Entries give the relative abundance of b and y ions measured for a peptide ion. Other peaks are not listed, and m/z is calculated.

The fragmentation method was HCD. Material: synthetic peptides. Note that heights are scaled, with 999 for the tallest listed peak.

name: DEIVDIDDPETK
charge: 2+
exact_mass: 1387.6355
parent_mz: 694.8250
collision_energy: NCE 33
mzs: [147.113, 245.077, 248.160, 358.161, 377.203, 457.229, 474.256, 572.256, 589.283, 704.310, 817.394, 915.394, 932.421, 1031.489, 1144.573]
intensities: [40, 999, 130, 340, 10, 40, 629, 30, 120, 150, 140, 10, 440, 340, 50]
ann: ["y1", "b2", "y2", "b3", "y3", "b4", "y4", "b5", "y5", "y6", "y7", "b8", "y8", "y9", "y10"]

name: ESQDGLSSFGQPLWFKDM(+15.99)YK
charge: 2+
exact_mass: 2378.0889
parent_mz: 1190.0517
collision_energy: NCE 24
mzs: [310.176, 457.212, 517.189, 572.238, 630.273, 700.333, 717.305, 831.903, 847.402, 875.419, 931.961, 951.405, 960.472, 1017.985, 1033.481, 1035.467, 1082.014, 1116.999, 1125.530, 1136.485, 1243.618, 1346.622, 1371.677, 1428.698, 1532.702, 1575.766, 1662.798, 1679.770, 1749.830, 1922.892]
intensities: [107, 178, 36, 250, 178, 214, 71, 36, 357, 143, 71, 36, 999, 143, 321, 36, 107, 36, 178, 321, 892, 71, 71, 214, 71, 107, 143, 36, 214, 71]
ann: ["y2", "y3", "b5", "y4", "b6", "y5", "b7", "y13++", "y6", "y14++", "y15++", "b9", "y16++", "y17++", "y7", "b18++", "y18++", "b19++", "y19++", "b11", "y9", "b13", "y10", "y11", "b14", "y12", "y13", "b15", "y14", "b17"]

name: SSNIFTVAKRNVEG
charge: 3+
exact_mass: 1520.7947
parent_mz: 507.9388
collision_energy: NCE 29
mzs: [175.071, 205.082, 289.114, 387.217, 402.198, 436.751, 487.275, 560.809, 574.294, 617.351, 674.373, 702.389, 717.889, 773.426, 872.495, 973.543, 1120.611]
intensities: [270, 20, 80, 60, 30, 80, 260, 949, 80, 460, 999, 90, 370, 160, 100, 140, 110]
ann: ["b2", "y2", "b3", "y7++", "b4", "y8++", "y9++", "y10++", "y5", "y11++", "y12++", "y6", "y13++", "y7", "y8", "y9", "y10"]

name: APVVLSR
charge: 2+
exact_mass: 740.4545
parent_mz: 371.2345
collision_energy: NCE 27
mzs: [169.097, 175.119, 262.151, 268.166, 335.716, 367.234, 375.235, 474.303, 573.372, 670.425]
intensities: [300, 60, 70, 100, 869, 20, 350, 999, 859, 140]
ann: ["b2", "y1", "y2", "b3", "y6++", "b4", "y3", "y4", "y5", "y6"]

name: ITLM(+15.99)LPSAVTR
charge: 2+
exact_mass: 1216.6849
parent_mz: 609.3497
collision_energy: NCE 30
mzs: [175.119, 215.139, 276.167, 315.682, 328.223, 445.742, 475.258, 502.284, 533.304, 552.808, 588.343, 630.357, 743.441, 890.476, 1003.560, 1104.608]
intensities: [30, 170, 20, 20, 30, 30, 170, 100, 30, 40, 30, 999, 370, 240, 140, 40]
ann: ["y1", "b2", "y2", "y6++", "b3", "y8++", "b4", "y9++", "y5", "y10++", "b5", "y6", "y7", "y8", "y9", "y10"]

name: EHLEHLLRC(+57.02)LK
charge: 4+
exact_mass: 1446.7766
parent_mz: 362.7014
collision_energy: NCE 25
mzs: [147.113, 267.109, 313.857, 323.651, 345.210, 356.871, 380.193, 394.566, 396.870, 401.752, 420.228, 434.564, 440.252, 470.281, 534.803, 576.329, 591.345, 689.413, 802.497]
intensities: [240, 250, 270, 50, 370, 60, 170, 420, 110, 999, 60, 779, 609, 490, 290, 40, 40, 140, 50]
ann: ["y1", "b2", "y7+++", "b5++", "y5++", "y8+++", "b3", "y9+++", "b9+++", "y6++", "y3", "b10+++", "y10+++", "y7++", "y8++", "y4", "y9++", "y5", "y6"]

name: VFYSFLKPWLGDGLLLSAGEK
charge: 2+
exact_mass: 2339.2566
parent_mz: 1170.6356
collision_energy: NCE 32
mzs: [147.113, 247.144, 276.155, 333.177, 404.214, 410.207, 491.246, 497.239, 604.330, 644.308, 717.414, 728.396, 755.890, 757.392, 792.443, 830.498, 885.487, 887.520, 966.035, 982.540, 1002.547, 1047.567, 1059.568, 1168.619, 1172.652, 1281.703, 1358.731, 1453.751, 1455.784, 1510.773, 1583.879, 1623.857, 1696.963, 1736.941, 1850.025, 1931.064]
intensities: [60, 250, 30, 150, 140, 100, 300, 130, 170, 110, 120, 30, 40, 110, 90, 20, 30, 260, 30, 20, 40, 20, 190, 30, 110, 30, 60, 30, 999, 20, 130, 30, 50, 20, 10, 10]
ann: ["y1", "b2", "y2", "y3", "y4", "b3", "y5", "b4", "y6", "b5", "y7", "y14++", "b13++", "b6", "y15++", "y8", "b7", "y9", "y18++", "b8", "y10", "y19++", "y11", "b9", "y12", "b10", "y13", "b12", "y14", "b13", "y15", "b14", "y16", "b15", "b16", "y18"]

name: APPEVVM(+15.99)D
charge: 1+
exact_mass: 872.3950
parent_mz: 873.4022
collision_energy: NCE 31
mzs: [169.097, 266.150, 281.080, 380.149, 395.193, 479.217, 494.261, 593.329, 705.312, 740.365, 802.365]
intensities: [519, 150, 290, 230, 480, 70, 999, 739, 380, 160, 659]
ann: ["b2", "b3", "y2", "y3", "b4", "y4", "b5", "b6", "y6", "b7", "y7"]

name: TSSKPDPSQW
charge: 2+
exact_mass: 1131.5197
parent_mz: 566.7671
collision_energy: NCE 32
mzs: [189.087, 205.097, 276.119, 308.650, 333.156, 357.177, 400.693, 404.214, 420.188, 464.722, 501.267, 517.241, 616.294, 632.267, 713.346, 729.320, 800.378, 857.415, 928.437, 944.447, 1031.479]
intensities: [500, 999, 20, 20, 180, 70, 80, 90, 50, 40, 40, 350, 659, 30, 80, 310, 480, 100, 759, 470, 130]
ann: ["b2", "y1", "b3", "b6++", "y2", "b7++", "b8++", "b4", "y3", "b9++", "b5", "y4", "b6", "y5", "b7", "y6", "b8", "y7", "b9", "y8", "y9"]